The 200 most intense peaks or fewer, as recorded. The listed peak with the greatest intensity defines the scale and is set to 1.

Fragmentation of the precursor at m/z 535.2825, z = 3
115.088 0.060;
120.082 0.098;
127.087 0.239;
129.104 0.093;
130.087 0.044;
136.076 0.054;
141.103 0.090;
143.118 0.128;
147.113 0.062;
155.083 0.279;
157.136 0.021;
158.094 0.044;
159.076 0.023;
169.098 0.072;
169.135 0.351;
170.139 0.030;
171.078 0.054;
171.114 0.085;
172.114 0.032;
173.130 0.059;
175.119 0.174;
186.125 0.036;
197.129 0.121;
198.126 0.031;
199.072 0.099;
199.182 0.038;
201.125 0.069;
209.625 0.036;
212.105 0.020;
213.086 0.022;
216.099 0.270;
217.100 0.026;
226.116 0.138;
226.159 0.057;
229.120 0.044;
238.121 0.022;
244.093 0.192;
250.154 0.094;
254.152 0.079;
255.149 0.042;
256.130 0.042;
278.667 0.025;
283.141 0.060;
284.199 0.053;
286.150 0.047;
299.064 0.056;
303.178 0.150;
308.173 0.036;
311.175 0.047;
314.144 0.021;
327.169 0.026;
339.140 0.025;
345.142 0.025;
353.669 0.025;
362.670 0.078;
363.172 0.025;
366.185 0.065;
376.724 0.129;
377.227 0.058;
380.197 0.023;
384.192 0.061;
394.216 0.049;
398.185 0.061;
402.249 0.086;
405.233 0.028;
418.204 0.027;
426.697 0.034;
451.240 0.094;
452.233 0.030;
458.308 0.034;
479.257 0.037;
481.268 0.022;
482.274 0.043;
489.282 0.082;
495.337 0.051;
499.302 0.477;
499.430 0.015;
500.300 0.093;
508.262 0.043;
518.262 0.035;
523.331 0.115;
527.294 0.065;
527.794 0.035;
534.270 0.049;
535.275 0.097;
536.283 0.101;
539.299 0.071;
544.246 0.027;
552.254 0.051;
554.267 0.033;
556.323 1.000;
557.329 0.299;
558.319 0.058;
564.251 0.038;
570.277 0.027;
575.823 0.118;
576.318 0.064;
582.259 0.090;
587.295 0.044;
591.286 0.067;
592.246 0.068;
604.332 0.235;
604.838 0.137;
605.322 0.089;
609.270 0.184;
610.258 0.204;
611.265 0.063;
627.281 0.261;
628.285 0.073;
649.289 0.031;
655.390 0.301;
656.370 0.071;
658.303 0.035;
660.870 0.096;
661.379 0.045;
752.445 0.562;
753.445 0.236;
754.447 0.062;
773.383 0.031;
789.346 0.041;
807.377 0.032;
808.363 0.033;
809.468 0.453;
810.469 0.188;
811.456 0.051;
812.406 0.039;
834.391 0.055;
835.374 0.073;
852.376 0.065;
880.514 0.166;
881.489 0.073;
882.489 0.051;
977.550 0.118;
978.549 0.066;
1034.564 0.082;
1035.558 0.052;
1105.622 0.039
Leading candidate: [+57.0215]-GETGPAGPAGPVGPVGAR
Confidence in the match: low, 55%
Close rivals: GE[+57.0215]TGPAGPAGPVGPVGAR - very low, 15%
Neutral mass: 1602.826 Da
Assignments for the leading candidate: 175.12 y_1, 303.18 y_3, 402.25 y_4, 499.30 y_5, 250.15 y_5(2+), 556.32 y_6, 278.67 y_6(2+), 655.39 y_7, 752.45 y_8, 376.72 y_8(2+), 809.47 y_9, 405.23 y_9(2+), 880.51 y_10, 977.55 y_11, 489.28 y_11(2+), 1034.56 y_12, 1105.62 y_13, 244.09 b_2, 345.14 b_3, 627.28 b_7, 852.38 b_10, 158.09 y_1-17, 286.15 y_3-17, 482.27 y_5-17, 539.30 y_6-17, 552.25 b_6-18, 609.27 b_7-18, 834.39 b_10-18, 216.10 a_2, 127.09 GP-28 internal, 141.10 PA-28 internal, 155.08 GP internal, 159.08 TG internal, 169.10 PA internal, 169.14 PV-28 internal, 197.13 PV internal, 238.12 TGP-18 internal, 254.15 GPV internal, 256.13 TGP internal, 283.14 GPAG internal, 311.18 GPVG internal, 327.17 TGPA internal, 170.14 PV-28 internal M+1, 217.10 a_2 M+1, 377.23 y_8(2+) M+1, 557.33 y_6 M+1, 628.29 b_7 M+1, 753.45 y_8 M+1, 754.45 y_8 M+2, 810.47 y_9 M+1, 978.55 y_11 M+1

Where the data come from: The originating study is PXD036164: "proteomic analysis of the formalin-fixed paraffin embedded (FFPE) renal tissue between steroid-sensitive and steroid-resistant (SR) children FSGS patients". Taxon: Homo sapiens. Sample conditions: material: kidney biopsy, formalin-fixed paraffin-embedded; clinical group: focal segmental glomerulosclerosis (children). Protease for the digest: trypsin. Instrument and fragmentation method: Q Exactive HF, HCD.